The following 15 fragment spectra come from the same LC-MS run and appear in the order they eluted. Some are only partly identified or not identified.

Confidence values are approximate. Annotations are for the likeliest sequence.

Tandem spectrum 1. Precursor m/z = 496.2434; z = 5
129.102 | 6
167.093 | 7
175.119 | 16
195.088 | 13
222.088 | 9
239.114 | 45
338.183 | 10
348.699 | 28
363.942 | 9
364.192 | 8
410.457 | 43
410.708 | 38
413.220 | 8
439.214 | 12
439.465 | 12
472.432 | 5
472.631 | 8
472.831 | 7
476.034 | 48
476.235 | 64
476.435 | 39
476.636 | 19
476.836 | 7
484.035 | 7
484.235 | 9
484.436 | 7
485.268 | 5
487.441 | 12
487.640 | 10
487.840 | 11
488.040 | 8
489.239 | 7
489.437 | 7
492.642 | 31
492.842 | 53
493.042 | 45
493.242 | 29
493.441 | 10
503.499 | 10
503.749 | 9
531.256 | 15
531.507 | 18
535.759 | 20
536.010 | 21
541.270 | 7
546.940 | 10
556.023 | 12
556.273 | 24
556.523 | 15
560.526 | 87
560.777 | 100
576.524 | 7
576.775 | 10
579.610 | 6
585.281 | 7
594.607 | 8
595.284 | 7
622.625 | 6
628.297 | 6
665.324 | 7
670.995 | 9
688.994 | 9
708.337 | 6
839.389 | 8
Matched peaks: no ion series assigned
Candidates, best first: not identified

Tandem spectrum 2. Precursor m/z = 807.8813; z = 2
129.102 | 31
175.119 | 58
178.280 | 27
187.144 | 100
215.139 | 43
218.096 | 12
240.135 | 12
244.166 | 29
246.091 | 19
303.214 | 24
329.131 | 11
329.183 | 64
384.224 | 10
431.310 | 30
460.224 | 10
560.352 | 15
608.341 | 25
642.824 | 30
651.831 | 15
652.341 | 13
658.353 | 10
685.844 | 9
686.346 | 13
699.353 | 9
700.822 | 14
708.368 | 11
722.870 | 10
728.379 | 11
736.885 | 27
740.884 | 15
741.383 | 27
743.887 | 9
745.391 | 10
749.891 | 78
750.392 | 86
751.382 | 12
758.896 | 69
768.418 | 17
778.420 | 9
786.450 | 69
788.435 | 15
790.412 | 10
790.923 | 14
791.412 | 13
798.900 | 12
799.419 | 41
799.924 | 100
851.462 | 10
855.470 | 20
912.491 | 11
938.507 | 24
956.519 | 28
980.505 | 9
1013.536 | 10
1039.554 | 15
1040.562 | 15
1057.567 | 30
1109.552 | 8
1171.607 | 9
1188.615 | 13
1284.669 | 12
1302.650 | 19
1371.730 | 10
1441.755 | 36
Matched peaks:
303.214	y2 +RK
431.310	y3 +K
560.352	y4 +E
786.450	y6 +PE
700.822	y11++
215.139	b2 +TL
329.183	b3 +N
460.224	b4 +M
129.102	y1-H2O
855.470	y7-H3PO4
956.519	y8-H3PO4
1057.567	y9-H3PO4
1188.615	y10-H3PO4
1302.650	y11-H3PO4
651.831	y11-H3PO4++
708.368	y12-H3PO4++
685.844	b12-H3PO4++
187.144	a2
758.896	prec-H3PO4++
686.346	b12-H3PO4++ isotope
Candidates, best first:
- TLNMTTS[Phospho]PEEKRK 98%
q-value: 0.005
Source protein: GMP synthase [glutamine-hydrolyzing] (Gmps, Q3THK7)

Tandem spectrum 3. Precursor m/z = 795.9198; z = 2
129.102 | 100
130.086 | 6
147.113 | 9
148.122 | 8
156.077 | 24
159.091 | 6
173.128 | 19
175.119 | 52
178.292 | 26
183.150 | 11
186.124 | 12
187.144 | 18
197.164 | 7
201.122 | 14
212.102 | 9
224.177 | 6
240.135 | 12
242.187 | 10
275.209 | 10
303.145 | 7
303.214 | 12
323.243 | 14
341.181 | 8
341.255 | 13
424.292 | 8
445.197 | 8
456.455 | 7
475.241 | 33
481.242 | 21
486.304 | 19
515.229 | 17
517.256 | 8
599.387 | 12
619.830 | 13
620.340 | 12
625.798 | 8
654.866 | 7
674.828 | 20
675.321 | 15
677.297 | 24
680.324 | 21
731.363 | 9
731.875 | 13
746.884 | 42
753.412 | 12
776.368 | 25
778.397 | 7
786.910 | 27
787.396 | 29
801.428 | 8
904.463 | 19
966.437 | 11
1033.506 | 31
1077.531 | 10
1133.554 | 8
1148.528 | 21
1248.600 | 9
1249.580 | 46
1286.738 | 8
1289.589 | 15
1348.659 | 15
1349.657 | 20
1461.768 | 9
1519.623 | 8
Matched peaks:
175.119	y1 +R
475.241	y3 +NW
677.297	y5 +SD
776.368	y6 +V
904.463	y7 +K
1033.506	y8 +E
517.256	y8++
1148.528	y9 +D
1249.580	y10 +T
1348.659	y11 +V
674.828	y11++
731.363	y12++ +L
242.187	b2 +KL
341.255	b3 +V
224.177	b2-H2O
323.243	b3-H2O
424.292	b4-H2O
786.910	prec-NH3++
159.091	immonium W
1349.657	y11 isotope
Candidates, best first:
- KLVTDEKVSDNWR with an M+1 precursor 99%
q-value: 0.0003
Source protein: Low molecular weight phosphotyrosine protein phosphatase (Acp1, Q9D358)

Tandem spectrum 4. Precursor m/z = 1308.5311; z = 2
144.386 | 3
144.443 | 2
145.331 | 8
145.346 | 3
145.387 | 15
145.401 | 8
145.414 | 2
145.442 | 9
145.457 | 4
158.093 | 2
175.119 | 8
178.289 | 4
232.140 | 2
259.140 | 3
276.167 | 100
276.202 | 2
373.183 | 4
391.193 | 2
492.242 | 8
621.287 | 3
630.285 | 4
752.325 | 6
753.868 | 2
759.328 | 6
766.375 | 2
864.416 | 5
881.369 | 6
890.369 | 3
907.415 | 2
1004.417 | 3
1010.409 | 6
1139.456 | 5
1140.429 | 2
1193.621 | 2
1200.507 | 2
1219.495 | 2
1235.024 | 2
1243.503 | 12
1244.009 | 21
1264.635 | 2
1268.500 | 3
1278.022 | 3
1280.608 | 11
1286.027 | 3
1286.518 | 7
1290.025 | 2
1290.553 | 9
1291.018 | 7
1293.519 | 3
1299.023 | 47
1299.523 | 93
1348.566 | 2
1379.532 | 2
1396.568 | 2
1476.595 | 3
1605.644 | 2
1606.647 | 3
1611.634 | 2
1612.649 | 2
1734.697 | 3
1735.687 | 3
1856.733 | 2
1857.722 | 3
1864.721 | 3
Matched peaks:
175.119	y1 +R
276.167	y2 +T
391.193	y3 +D
492.242	y4 +T
621.287	y5 +E
752.325	y6 +M
881.369	y7 +E
1010.409	y8 +E
1139.456	y9 +E
1268.500	y10 +E
1396.568	y11 +Q
1611.634	y13 +SQ
1856.733	y15 +MN
1243.503	y20++
373.183	b3 +ESR
630.285	b5 +QE
759.328	b6 +E
890.369	b7 +M
1004.417	b8 +N
1219.495	b10 +SQ
1476.595	b12 +QE
1605.644	b13 +E
1734.697	b14 +E
158.093	y1-NH3
259.140	y2-NH3
1379.532	y11-NH3
1299.023	prec-H2O++
1299.523	prec-NH3++
1244.009	y20++ isotope
1606.647	b13 isotope
1612.649	y13 isotope
1735.687	b14 isotope
1857.722	y15 isotope
Candidates, best first:
- ESRQEEMNSQQEEEEMETDTR with an M+1 precursor 99%
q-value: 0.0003
Source protein: Splicing factor 3B subunit 2 (Sf3b2, Q3UJB0)

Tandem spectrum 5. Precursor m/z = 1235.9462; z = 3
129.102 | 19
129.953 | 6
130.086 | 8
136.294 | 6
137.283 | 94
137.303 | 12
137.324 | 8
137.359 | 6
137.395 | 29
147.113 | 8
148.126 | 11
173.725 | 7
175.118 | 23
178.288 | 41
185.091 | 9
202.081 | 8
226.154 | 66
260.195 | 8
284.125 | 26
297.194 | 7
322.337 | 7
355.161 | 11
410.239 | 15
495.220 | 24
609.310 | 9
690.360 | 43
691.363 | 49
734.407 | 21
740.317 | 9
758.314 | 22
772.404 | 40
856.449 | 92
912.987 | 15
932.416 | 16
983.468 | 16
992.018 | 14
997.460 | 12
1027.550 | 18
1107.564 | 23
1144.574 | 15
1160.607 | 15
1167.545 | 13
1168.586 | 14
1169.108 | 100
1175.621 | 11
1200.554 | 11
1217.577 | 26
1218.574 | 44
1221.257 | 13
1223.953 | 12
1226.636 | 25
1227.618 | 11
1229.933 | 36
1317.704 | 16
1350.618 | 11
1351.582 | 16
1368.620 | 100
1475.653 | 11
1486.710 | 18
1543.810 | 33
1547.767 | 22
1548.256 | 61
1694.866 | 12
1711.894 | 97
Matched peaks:
147.113	y1 +K
260.195	y2 +L
734.407	y7
1175.621	y11
1317.704	y13 +AA
1543.810	y15 +PE
772.404	y15++
1711.894	y17 +PA
856.449	y17++
912.987	y18++ +L
992.018	y20++ +GT
1027.550	y21++ +A
1169.108	y24++ +PGE
1226.636	y25++ +D
1547.767	y32++
1168.586	y36+++
202.081	b2 +NS
997.460	b10
1368.620	b14
129.102	y1-H2O
130.086	y1-NH3
1694.866	y17-NH3
1160.607	y24-NH3++
690.360	b7-H2O
1350.618	b14-H2O
1351.582	b14-NH3
932.416	b20-NH3++
1229.933	prec-NH3+++
185.091	int SP
226.154	int PK
284.125	int PGE
355.161	int PGEA
410.239	int PSPK
691.363	b7-H2O isotope
1548.256	y32++ isotope
Candidates, best first:
- NSPSPKPMGTAQGDPGEAGTLPAPEAAGIRDTGSTQLK with an M+1 precursor 90%
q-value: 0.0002
Source protein: Actin-like protein 7B (Actl7b, Q9QY83)

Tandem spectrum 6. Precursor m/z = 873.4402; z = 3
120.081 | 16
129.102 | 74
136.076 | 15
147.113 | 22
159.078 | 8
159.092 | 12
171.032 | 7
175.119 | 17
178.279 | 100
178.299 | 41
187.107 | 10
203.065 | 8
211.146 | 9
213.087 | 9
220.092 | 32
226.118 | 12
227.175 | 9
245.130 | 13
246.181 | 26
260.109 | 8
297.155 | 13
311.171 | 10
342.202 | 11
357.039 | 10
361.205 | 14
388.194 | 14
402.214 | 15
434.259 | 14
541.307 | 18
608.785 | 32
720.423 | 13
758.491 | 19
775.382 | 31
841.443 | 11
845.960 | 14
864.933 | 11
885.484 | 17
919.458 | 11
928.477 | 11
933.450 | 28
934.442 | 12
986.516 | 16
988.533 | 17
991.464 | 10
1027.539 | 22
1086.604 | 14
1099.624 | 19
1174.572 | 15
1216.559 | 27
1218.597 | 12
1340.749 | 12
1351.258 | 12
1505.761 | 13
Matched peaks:
175.119	y1 +R
434.259	y3 +KM
775.382	y6 +PED
388.194	y6++
933.450	y8 +GT
1216.559	y11 +PDA
608.785	y11++
1086.604	b10
541.307	b5-H2O
342.202	int LLD
Candidates, best first:
- TTLDKSLLDVISDPDAGTPEDKMR with an M+1 precursor 90%
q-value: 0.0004
Source protein: Sec1 family domain-containing protein 1 (Scfd1, Q8BRF7)

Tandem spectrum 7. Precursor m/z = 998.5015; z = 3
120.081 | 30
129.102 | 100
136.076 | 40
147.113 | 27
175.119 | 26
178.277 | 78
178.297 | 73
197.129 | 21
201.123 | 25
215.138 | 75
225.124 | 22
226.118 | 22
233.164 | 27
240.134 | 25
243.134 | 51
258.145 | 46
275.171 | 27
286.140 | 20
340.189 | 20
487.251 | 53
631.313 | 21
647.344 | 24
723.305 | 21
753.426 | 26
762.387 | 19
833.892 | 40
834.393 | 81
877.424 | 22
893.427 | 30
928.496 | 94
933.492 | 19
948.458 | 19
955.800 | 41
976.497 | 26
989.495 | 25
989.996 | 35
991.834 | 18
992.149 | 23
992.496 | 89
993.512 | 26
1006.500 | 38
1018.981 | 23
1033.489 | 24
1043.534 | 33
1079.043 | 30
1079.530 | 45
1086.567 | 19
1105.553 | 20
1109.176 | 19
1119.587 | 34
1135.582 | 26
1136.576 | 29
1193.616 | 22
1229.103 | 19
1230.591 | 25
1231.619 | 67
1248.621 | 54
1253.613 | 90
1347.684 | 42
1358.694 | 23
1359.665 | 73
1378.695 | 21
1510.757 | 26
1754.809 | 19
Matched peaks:
147.113	y1 +K
275.171	y2 +Q
487.251	y4 +PD
1136.576	y19++
1253.613	b21++
1359.665	b23++ +PD
129.102	y1-H2O
258.145	y2-NH3
233.164	a2
992.496	prec-NH3+++
120.081	immonium F
Candidates, best first:
- LFESMLSEC[Carbamidomethyl]RDALQAVREELKPDQK with an M+1 precursor 55%

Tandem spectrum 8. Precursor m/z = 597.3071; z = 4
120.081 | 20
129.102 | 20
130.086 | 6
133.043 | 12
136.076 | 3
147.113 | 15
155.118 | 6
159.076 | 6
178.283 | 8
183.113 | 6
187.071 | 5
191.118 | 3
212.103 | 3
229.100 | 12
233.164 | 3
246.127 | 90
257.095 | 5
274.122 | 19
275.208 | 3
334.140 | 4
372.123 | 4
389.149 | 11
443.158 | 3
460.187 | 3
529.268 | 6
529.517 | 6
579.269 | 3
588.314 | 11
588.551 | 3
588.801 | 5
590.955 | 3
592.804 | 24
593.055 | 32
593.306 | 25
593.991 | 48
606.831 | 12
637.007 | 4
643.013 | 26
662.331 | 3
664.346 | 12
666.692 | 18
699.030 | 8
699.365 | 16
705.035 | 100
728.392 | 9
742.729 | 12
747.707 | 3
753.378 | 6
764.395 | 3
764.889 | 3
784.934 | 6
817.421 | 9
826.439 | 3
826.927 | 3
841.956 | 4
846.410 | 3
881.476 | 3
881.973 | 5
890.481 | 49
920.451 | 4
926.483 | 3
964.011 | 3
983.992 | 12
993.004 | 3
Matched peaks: no ion series assigned
Candidates, best first: none found

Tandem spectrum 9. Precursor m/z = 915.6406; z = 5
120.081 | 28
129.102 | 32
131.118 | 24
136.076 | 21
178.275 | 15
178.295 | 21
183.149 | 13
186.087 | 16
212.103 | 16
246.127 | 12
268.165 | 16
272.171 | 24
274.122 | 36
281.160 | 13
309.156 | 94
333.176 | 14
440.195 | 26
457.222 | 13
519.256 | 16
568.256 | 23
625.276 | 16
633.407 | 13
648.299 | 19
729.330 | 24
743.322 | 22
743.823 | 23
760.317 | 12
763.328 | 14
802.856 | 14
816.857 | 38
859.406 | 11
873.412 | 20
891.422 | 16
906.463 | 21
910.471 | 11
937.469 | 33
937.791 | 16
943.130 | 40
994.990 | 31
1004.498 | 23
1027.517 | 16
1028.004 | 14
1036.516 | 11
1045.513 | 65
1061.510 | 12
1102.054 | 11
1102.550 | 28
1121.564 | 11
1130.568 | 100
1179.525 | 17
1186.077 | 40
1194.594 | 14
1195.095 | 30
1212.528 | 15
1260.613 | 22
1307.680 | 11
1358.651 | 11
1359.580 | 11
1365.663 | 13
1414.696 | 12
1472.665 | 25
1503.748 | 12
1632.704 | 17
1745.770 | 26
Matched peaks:
333.176	y3 +GEK
519.256	y4 +W
648.299	y5 +E
763.328	y6 +D
891.422	y7 +K
1004.498	y8 +L
1503.748	y12
937.469	y15++ +EQI
994.990	y16++ +D
1045.513	y17++ +T
1102.054	y18++ +L
1130.568	y19++ +G
1194.594	y20++ +Q
1365.663	y23++ +PNM
943.130	y24+++ +P
274.122	b2 +LC[Carbamidomethyl]
743.322	b13++
1632.704	b14 +F
816.857	b14++
1745.770	b15 +L
873.412	b15++
129.102	y1-H2O
1036.516	y17-H2O++
1121.564	y19-H2O++
1186.077	y20-NH3++
246.127	a2
186.087	int QG
212.103	int PN
309.156	int PPN
440.195	int PPNM
568.256	int PPNMQ
625.276	int PPNMQG
120.081	immonium F
743.823	b13++ isotope
1102.550	y18++ isotope
1195.095	y20++ isotope
Candidates, best first:
- LC[Carbamidomethyl]SEMEELAEHGVFLPPNMQGLTDEQIEELKLKDEWGEK with an M+2 precursor 90%
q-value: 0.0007
Source protein: Cilia- and flagella-associated protein 298 (Cfap298, Q8BL95)

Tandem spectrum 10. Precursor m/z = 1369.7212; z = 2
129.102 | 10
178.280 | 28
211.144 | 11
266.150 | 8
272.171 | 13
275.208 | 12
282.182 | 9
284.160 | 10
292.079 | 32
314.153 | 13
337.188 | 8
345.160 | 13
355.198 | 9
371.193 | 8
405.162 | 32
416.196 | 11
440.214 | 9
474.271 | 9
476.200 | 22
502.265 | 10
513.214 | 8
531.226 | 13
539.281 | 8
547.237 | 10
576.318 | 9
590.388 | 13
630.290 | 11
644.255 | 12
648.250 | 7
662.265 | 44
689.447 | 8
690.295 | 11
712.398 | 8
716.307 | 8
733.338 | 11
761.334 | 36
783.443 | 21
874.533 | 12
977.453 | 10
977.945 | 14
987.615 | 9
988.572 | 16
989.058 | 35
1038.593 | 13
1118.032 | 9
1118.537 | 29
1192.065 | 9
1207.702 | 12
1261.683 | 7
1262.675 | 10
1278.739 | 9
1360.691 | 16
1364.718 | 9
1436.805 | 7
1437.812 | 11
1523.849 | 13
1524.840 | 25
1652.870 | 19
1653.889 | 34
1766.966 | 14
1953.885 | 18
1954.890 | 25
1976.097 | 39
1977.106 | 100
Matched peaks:
275.208	y2 +KK
590.388	y5 +TTI
689.447	y6 +V
874.533	y8 +GQ
987.615	y9 +L
1207.702	y11 +GY
1278.739	y12 +A
1436.805	y14 +GT
1523.849	y15 +S
1652.870	y16 +E
1976.097	y19 +PLI
292.079	b2 +MC[Carbamidomethyl]
405.162	b3 +L
476.200	b4 +A
547.237	b5 +A
662.265	b6 +D
761.334	b7 +V
129.102	y1-H2O
644.255	b6-H2O
733.338	a7
345.160	int C[Carbamidomethyl]LA
371.193	int LAAD
416.196	int C[Carbamidomethyl]LAA
1437.812	y14 isotope
1977.106	y19 isotope
Candidates, best first:
- MC[Carbamidomethyl]LAADVPLIESGTAGYLGQVTTIKK with an M+2 precursor 99%
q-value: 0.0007
Source protein: SUMO-activating enzyme subunit 2 (Uba2, Q9Z1F9)

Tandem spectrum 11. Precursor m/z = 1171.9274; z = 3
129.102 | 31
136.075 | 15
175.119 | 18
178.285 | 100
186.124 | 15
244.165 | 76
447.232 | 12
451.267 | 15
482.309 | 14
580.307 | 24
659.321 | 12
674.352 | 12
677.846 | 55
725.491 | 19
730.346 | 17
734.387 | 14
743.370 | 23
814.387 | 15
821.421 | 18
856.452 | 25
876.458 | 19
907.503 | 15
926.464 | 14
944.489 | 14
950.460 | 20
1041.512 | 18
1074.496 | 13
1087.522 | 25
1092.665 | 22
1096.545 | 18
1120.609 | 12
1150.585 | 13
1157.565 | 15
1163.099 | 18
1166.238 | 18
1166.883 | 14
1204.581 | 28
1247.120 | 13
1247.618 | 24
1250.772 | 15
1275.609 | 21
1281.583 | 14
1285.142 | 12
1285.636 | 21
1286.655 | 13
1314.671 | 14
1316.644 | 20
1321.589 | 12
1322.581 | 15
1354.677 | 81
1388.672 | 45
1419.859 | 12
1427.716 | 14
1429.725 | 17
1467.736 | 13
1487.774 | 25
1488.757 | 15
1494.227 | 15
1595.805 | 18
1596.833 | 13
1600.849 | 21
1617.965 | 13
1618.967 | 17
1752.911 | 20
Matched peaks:
175.119	y1 +R
447.232	y5
674.352	y8 +GAV
821.421	y9 +F
950.460	y10 +E
1087.522	y11 +H
1354.677	y14 +PGL
677.846	y14++
1467.736	y15 +L
734.387	y15++
1595.805	y16 +Q
876.458	y18++ +GV
1285.142	y25++
1427.716	y28++ +ATI
659.321	b5
730.346	b6 +A
944.489	b8 +TI
1314.671	b11 +EQL
814.387	b7-NH3
926.464	b8-H2O
1285.636	y25++ isotope
Candidates, best first:
- KSEQWATIEQLC[Carbamidomethyl]STVGVQLPGLHEFGAVGGSAR with an M+1 precursor 90%
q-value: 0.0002
Source protein: Nuclear protein localization protein 4 homolog (Nploc4, P60670)

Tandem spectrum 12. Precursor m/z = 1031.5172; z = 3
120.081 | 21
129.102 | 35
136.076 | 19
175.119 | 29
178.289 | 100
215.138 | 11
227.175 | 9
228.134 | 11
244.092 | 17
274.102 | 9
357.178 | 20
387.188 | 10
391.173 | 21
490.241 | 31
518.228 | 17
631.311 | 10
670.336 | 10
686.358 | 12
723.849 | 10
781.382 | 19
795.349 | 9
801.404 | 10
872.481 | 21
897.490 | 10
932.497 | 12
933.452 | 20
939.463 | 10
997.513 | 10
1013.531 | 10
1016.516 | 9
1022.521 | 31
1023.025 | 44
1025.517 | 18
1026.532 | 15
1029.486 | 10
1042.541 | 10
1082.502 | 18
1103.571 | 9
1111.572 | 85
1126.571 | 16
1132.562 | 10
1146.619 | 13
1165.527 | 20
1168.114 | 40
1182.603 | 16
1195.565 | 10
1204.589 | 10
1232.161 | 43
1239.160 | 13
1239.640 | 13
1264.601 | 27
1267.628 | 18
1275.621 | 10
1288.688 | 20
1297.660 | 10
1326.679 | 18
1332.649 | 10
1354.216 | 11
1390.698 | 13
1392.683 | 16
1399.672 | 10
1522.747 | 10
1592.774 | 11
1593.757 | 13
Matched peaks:
175.119	y1 +R
1082.502	y9
1195.565	y10 +L
1332.649	y11 +H
723.849	y12++ +N
1593.757	y13 +F
1297.660	b12
120.081	immonium F
Candidates, best first:
- DLNLAGLRDLTDLSFNHLSSC[Carbamidomethyl]FPSLER with an M+2 precursor 80%

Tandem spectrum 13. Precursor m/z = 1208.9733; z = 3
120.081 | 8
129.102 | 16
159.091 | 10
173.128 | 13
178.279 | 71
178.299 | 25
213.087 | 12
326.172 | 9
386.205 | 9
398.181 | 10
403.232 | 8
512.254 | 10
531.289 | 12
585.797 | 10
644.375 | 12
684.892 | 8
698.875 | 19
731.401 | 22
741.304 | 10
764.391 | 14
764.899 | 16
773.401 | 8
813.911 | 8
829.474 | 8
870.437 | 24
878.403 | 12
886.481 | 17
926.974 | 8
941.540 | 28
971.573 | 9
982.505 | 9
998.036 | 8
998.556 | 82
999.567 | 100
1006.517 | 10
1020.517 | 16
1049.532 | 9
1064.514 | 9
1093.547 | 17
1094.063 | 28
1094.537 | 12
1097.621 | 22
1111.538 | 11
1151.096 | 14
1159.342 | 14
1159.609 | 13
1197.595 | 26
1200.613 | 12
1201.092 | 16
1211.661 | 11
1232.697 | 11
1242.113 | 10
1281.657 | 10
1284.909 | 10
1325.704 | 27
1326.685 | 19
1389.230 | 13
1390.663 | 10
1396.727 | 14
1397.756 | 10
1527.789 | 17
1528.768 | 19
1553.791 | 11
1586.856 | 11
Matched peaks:
403.232	y3 +QQK
531.289	y4 +Q
644.375	y5 +L
731.401	y6 +S
941.540	y8 +PI
998.556	y9 +G
1097.621	y10 +V
1211.661	y11 +N
1325.704	y12 +N
829.474	b7
886.481	b8 +G
999.567	b9 +L
1396.727	b12 +PWN
698.875	b12++
1527.789	b13 +M
764.391	b13++
870.437	b15++ +PD
926.974	b16++ +L
1093.547	b18++ +WF
129.102	y1-H2O
386.205	y3-NH3
1389.230	y24-H2O++
971.573	a9
213.087	int PD
326.172	int PDL
398.181	int PWN
120.081	immonium F
159.091	immonium W
764.899	b13++ isotope
Candidates, best first:
- IIHSQHLGLPWNMPDLWFLNNVGPISLQQQK with an M+1 precursor 90%
- IIHSQHLGLPWNMPDLWFLN[Deamidated]NVGPISLQQQK 5%
The 1 Da shift has two readings: isotope or deamidation.
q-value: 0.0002
Source protein: Dynein regulatory complex protein 1 (Drc1, Q3USS3)

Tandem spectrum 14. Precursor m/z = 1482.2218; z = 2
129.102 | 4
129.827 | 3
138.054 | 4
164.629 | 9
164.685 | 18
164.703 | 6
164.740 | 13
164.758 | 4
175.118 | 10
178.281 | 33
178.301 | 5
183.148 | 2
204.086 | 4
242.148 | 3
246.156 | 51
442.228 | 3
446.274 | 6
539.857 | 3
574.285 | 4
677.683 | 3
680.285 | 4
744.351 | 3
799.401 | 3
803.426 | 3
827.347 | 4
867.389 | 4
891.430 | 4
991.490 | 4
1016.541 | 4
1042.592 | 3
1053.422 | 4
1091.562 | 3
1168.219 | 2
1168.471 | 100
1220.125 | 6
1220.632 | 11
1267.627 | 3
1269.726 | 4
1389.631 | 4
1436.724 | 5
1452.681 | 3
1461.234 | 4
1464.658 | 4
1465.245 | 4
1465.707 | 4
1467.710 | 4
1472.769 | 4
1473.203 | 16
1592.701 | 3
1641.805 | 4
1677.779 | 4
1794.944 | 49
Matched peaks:
175.118	y1 +R
246.156	y2 +A
1269.726	y12
1794.944	y17
1220.125	y22++
680.285	b5
827.347	b6 +F
1168.471	b9 +PED
1473.203	prec-NH3++
242.148	int IQ
1220.632	y22++ isotope
Candidates, best first:
- SFC[Carbamidomethyl]ERFPEDGPELEEVLIQLAAADAR with an M+1 precursor 90%
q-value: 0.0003
Source protein: Dipeptidyl peptidase 3 (Dpp3, Q99KK7)

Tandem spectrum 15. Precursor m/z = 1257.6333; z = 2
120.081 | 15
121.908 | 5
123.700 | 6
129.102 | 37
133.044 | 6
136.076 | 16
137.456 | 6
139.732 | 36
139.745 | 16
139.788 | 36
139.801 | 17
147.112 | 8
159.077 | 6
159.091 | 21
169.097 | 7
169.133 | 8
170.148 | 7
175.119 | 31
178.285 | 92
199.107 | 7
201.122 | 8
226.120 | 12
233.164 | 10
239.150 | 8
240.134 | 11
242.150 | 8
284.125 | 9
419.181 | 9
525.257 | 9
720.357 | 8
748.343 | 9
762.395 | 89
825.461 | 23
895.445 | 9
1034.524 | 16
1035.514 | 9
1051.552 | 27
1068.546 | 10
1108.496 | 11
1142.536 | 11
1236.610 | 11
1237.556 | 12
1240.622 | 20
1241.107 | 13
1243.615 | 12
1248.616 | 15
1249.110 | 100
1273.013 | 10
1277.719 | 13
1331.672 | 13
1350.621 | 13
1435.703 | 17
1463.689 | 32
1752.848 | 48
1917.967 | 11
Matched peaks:
175.119	y1 +R
825.461	y6
1051.552	y8 +PE
1277.719	y10 +LI
1752.848	y14
762.395	b6
1108.496	b9 +NCE
1237.556	b10 +E
1350.621	b11 +L
1463.689	b12 +I
1034.524	y8-NH3
239.150	b2-NH3
1435.703	a12
1248.616	prec-H2O++
1249.110	prec-NH3++
120.081	immonium F
136.076	immonium Y
Candidates, best first:
- RVFIMDNCEELIPEYLNFIR 90%
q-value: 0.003
Source protein: Heat shock protein HSP 90-alpha (Hsp90aa1, P07901)

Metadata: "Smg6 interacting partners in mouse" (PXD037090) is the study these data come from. Source organism: Mus musculus. Recorded for this sample: material: chromatoid body from testis; genotype: Smg6 germ-cell conditional knockout (Ngn3-Cre); extract: DDX4 immunoprecipitation (chromatoid body isolation). Digestion was done with trypsin. Acquired on LTQ Orbitrap Elite with HCD.